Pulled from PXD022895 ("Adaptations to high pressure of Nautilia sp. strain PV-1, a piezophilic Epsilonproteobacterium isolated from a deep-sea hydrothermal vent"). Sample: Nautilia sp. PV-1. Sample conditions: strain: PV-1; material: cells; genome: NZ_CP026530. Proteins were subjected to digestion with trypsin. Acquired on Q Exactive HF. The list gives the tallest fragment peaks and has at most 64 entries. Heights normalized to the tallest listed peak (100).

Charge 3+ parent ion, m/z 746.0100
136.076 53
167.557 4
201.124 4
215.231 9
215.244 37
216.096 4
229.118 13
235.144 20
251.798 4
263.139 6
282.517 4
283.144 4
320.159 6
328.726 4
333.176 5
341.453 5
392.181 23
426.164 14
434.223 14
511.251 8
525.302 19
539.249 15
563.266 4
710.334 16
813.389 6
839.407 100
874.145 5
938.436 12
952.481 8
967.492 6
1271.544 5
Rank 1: VYGLTNVM(ox)AGEM(ox)VEFETGEK
Estimated confidence: fairly high
Also possible: n/a
Elemental formula: C96H150N22O35S2; Calculated monoisotopic mass: 2235.0075 Da; Error: +0.3 ppm; Explained intensity: 32%; Observed mass: 2235.008 Da
Ions assigned: 136.08 -> immonium Y; 235.14 -> a2; 263.14 -> b2; 320.16 -> b3; 333.18 -> y3; 434.22 -> y4; 563.27 -> y5; 710.33 -> y6; 938.44 -> y8; 1271.54 -> y11
Probable second peptide in the scan: IDYFIPGC(cam)PPSPK, charge 2, m/z 745.87; its peaks: 229.12 -> b2; 392.18 -> b3; 525.30 -> y5; 539.25 -> b4; 839.41 -> y8